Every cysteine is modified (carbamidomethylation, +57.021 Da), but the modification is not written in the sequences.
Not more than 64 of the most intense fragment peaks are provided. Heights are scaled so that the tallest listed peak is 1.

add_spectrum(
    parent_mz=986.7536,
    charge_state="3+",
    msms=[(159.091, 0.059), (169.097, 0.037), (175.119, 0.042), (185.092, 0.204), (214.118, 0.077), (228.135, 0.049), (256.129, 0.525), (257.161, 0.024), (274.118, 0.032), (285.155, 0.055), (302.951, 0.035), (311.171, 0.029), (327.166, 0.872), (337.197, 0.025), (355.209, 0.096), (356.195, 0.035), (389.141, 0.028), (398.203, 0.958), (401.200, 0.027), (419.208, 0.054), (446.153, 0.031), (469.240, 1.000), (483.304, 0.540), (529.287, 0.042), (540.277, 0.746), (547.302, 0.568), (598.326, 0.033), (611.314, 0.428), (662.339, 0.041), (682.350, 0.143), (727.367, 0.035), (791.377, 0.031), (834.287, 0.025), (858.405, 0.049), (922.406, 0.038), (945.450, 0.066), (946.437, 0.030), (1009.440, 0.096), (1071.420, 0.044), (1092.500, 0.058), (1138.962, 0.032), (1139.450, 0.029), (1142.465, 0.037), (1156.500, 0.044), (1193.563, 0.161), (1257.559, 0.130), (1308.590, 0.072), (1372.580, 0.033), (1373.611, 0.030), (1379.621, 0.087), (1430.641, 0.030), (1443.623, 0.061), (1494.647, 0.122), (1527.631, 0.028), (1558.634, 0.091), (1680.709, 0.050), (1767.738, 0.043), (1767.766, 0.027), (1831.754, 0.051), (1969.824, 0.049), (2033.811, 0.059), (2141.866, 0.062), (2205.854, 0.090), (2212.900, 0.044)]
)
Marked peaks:
547.302  y4
791.377  y6
922.406  y7
1009.440  y8
1156.500  y9
1257.559  y10
1372.580  y11
1443.623  y12
1558.634  y13
1831.754  y15
2033.811  y17
2205.854  y19
1138.962  y20 2+
185.092  b2
256.129  b3
327.166  b4
398.203  b5
469.240  b6
540.277  b7
611.314  b8
682.350  b9
483.304  y4-CH4SO
598.326  y5-CH4SO
945.450  y8-CH4SO
1193.563  y10-CH4SO
1308.590  y11-CH4SO
1379.621  y12-CH4SO
1494.647  y13-CH4SO
1767.766  y15-CH4SO
1969.824  y17-CH4SO
2141.866  y19-CH4SO
2212.900  y20-CH4SO
228.135  a3
214.118  int(AAA)
274.118  int(SW)
285.155  int(AAAA)
159.091  imm W
Likeliest peptide: (ac)-AAAAAAAAAAGDSDSWDADTFSMEDPM(ox)RK, very strong
Calculated mass: 2957.2444 Da | Intensity explained: 88% | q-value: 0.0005 | Protein: Eukaryotic translation initiation factor 3 subunit J (Eif3j, A0A8C2LMG5) | Organism: Cricetulus griseus | Order taken from the database: A1-A2, G11-D12, S13-D14, S15-W16, E24-D25, P26-K29

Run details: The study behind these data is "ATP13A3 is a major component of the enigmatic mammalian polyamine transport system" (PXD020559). Organism of origin: Cricetulus griseus. Sample details: strain: CHO cells; material: cells; extract: membrane fraction. Enzyme used for proteolysis: trypsin. Analysis was carried out on Q Exactive HF. Charge deconvolution was applied to those fragments whose charge was readable.